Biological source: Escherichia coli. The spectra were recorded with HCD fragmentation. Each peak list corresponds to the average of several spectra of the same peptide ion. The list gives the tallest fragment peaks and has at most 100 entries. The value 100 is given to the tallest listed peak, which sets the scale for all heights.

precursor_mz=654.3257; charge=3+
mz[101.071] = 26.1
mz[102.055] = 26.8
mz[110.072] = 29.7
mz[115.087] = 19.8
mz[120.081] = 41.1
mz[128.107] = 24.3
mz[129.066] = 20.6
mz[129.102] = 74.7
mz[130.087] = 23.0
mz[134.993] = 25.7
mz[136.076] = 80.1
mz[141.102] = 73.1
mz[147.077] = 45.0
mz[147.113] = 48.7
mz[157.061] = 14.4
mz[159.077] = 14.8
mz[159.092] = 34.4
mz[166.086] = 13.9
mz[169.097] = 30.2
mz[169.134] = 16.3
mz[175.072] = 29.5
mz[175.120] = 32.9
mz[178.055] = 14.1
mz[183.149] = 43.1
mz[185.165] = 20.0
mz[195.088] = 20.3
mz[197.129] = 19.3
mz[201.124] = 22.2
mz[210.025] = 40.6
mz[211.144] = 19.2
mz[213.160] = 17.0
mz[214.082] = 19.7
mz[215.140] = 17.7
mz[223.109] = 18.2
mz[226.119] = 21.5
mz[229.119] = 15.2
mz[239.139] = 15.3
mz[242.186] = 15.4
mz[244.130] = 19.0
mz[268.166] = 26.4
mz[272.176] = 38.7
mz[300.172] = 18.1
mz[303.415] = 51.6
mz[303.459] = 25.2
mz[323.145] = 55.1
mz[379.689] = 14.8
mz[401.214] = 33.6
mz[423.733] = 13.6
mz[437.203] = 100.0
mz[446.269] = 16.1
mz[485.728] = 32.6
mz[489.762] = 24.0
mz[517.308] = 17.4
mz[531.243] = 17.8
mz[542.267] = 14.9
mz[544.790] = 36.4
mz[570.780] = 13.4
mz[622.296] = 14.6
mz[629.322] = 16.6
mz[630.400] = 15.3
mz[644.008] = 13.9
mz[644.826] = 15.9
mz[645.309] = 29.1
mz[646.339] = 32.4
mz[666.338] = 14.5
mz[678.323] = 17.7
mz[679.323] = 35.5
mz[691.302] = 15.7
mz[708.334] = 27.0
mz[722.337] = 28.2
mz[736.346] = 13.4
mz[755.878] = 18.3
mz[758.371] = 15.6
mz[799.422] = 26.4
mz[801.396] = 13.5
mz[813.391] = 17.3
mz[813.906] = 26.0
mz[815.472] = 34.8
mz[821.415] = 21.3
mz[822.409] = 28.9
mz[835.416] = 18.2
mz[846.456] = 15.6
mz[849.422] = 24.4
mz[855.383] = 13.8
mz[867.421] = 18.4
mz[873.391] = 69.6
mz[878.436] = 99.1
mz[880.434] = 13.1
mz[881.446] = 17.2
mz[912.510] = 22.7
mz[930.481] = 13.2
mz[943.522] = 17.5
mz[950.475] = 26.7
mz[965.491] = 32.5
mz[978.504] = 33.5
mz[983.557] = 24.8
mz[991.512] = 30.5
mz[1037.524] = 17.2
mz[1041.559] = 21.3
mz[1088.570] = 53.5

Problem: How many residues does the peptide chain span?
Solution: 17 amino acid residues.

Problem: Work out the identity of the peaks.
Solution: b8(2+) at 437.203; y7 at 878.436; y1-18 at 129.102; b8 at 873.391; b3 at 323.145; y9 at 1088.570; y1 at 147.113; y9(2+) at 544.790; Imm-W at 159.092; b9(2+) at 485.728; y8 at 991.512; Imm-H at 110.072; y5 at 708.334; PLG internal at 268.166; Imm-Q at 101.071; y1-17 at 130.087; y6 at 821.415; b2 at 195.088; y2-18 at 244.130; b5 at 531.243; y5-17 at 691.302; b7 at 758.371; b10(2+) at 542.267; b7(2+) at 379.689; b8-18 at 855.383; b11(2+) at 570.780

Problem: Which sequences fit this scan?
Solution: GHQHANLDPLGLW[+3.9949]QQDK 0.99